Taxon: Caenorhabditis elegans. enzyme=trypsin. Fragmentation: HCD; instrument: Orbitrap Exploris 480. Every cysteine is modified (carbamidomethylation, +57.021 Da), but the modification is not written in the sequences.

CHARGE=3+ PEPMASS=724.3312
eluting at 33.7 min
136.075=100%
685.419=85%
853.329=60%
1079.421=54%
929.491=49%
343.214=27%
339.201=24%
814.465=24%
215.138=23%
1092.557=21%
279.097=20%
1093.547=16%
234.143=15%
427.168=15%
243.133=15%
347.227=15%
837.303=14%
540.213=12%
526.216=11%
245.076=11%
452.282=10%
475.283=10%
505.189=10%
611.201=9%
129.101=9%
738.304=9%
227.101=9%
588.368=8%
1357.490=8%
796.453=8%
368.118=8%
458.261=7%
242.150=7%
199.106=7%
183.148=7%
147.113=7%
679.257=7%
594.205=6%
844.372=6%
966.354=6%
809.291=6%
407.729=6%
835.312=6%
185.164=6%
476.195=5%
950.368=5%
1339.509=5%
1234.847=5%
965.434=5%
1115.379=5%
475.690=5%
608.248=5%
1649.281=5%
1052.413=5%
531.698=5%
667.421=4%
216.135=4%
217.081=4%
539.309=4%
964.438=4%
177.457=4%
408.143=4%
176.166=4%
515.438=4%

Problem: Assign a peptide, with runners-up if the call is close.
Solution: LENEHDDPEYDEPLQLSK
Assignment confidence: almost certain, 99%
Next best: none

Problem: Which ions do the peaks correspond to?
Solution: imm. Y at 136.075, y6 at 685.419, b7 at 853.329, b9 at 1079.421, y8 at 929.491, y6++ at 343.214, internal PLQ at 339.201, y7 at 814.465, a2 at 215.138, y9 at 1092.557, internal YD at 279.097, y2 at 234.143, b7++ at 427.168, b2 at 243.133, y3 at 347.227, b9++ at 540.213, internal DE at 245.076, internal PLQL at 452.282, y4 at 475.283, internal DPEY at 505.189, y1-H2O at 129.101, b6 at 738.304, internal PE at 227.101, y5 at 588.368, b11 at 1357.490, y7-H2O at 796.453, internal HDD at 368.118, y4-NH3 at 458.261, internal LQ at 242.150, internal PE-CO at 199.106, y1 at 147.113, b11++ at 679.257, y7++ at 407.729, b7-H2O at 835.312, b8++ isotope at 476.195, b8 at 950.368, b11-H2O at 1339.509, b8++ at 475.690, b9-NH3++ at 531.698, y6-H2O at 667.421, y2-H2O at 216.135, internal DE-CO at 217.081

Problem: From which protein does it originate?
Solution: RING-type domain-containing protein (par-2, A0A8S4SQT8), residues 382 to 399.

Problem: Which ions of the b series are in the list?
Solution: b2, b6, b7, b8, b9 and b11.